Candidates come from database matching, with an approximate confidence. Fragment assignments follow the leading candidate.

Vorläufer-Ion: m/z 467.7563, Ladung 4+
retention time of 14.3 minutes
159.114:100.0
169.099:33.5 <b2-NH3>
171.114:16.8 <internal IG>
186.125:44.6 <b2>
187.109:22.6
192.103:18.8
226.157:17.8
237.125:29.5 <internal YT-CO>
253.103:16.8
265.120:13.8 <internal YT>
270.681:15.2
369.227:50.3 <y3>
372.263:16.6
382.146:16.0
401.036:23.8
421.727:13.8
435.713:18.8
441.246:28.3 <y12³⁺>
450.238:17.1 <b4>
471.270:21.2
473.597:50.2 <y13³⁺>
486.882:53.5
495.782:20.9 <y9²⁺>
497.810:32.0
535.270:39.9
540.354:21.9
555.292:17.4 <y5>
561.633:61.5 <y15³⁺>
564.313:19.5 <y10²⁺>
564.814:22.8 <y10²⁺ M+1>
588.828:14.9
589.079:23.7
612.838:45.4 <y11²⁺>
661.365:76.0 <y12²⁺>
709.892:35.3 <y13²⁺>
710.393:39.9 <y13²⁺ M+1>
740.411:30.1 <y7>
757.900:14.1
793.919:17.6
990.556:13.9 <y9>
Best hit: GKYTPPPHHIGKGEPRP (almost certain)
PTMs: none | Formula: C85H130N26O22 | Precursor error: +5.8 ppm | Matched intensity: 56% | Backbone bonds with an ion: 9 of 16 | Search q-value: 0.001 | Source protein: NADH dehydrogenase [ubiquinone] iron-sulfur protein 5 (NDUFS5, O43920) | Protein positions: 90-106 | Organism: Homo sapiens | Neutral mass: 1866.996 Da

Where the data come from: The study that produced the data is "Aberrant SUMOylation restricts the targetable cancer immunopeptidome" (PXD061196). organism=Homo sapiens. Sample details: strain: Karpas-1106P; material: cells (cell line); health: primary mediastinal large B-cell lymphoma; extract: HLA class-I bound peptides (W6/32 immunopurification). Protease digestion: not performed. Note that the data were acquired on Q Exactive with HCD fragmentation.